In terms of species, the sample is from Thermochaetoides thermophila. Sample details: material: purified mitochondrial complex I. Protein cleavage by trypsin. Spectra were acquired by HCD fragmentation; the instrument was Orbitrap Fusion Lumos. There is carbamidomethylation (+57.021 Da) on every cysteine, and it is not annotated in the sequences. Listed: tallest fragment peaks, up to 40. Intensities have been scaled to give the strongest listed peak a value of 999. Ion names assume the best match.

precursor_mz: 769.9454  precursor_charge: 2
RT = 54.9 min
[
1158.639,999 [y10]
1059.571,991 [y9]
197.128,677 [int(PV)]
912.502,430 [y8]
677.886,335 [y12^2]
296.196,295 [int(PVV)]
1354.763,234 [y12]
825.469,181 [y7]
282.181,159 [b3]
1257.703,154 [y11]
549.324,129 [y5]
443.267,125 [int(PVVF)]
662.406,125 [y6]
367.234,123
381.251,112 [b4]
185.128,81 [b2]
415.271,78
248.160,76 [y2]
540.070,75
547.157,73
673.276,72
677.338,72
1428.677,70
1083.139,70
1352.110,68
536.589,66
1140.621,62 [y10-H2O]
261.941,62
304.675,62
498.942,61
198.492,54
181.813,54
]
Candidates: {"ALPVVFSYLSTLTK": "99%"}
Molecular formula: C74H119N15O20 | Calculated monoisotopic mass: 1537.8756 Da | Mass error: +0.4 ppm | From protein: Acylphosphatase-like domain-containing protein (CTHT_0009720, G0S0E4) | Order taken from the database: A1-L2, S10-L12, T13-K14